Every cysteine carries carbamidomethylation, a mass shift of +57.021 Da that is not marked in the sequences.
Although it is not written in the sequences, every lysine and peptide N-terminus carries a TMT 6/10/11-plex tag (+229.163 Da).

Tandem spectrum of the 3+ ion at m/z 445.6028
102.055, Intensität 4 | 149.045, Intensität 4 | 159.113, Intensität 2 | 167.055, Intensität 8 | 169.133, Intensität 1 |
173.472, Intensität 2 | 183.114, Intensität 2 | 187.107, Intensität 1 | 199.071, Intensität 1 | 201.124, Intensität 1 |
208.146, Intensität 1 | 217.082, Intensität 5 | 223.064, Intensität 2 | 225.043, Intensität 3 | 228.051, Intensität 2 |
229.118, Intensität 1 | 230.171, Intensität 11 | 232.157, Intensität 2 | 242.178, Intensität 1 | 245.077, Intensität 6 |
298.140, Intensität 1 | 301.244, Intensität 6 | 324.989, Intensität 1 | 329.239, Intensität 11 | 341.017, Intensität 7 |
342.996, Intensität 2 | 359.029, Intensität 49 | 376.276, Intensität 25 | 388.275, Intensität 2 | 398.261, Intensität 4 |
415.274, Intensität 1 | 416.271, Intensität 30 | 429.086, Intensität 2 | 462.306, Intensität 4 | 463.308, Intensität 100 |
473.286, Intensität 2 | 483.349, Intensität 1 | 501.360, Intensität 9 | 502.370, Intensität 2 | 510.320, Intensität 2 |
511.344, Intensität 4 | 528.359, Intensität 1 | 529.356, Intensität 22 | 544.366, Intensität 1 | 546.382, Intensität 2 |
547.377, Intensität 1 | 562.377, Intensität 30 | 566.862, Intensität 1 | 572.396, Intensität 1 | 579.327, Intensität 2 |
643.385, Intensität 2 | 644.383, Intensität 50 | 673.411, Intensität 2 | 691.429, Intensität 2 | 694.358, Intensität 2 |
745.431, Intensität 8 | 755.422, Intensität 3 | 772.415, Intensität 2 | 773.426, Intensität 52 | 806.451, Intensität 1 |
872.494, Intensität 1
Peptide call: VSIN[+0.9840]EVSK
Confidence: near certain, 99%
PTMs: deamidation on N4 | Calculated monoisotopic mass: 1333.7859 Da | Mass error: +0.5 ppm | Bond coverage: 7 of 7 | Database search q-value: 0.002 | Source protein: Uncharacterized protein (CHLRE_07g321400v5, A0A2K3DJ22) | Protein positions: 1460-1467 | Organism: Chlamydomonas reinhardtii | Measured neutral mass: 1333.787 Da | Residues the ladder does not order: none
Annotation:
- E immonium, 102.055
- int. VS-28, 159.113
- int. SI-18, 183.114
- int. VS, 187.107
- int. SI, 201.124
- int. N[+0.9840]E-28, 217.082
- int. IN[+0.9840], 229.118
- cleaved tag, 230.171
- y2^2, 232.157
- int. N[+0.9840]E, 245.077
- a1, 301.244
- b1, 329.239
- y1, 376.276
- a2, 388.275
- b2-18, 398.261
- b2, 416.271
- y2, 463.308
- a3, 501.360
- b3-18, 511.344
- b3, 529.356
- y3-18, 544.366
- y3, 562.377
- b4, 644.383
- y4-18, 673.411
- a5, 745.431
- b5-18, 755.422
- b5, 773.426
- y5, 806.451
- b6, 872.494

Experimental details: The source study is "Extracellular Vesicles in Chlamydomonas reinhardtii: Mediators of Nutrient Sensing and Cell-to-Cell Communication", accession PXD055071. The origin of the sample is Chlamydomonas reinhardtii. Proteins were proteolysed with trypsin. Spectra from Orbitrap Fusion, fragmentation method HCD.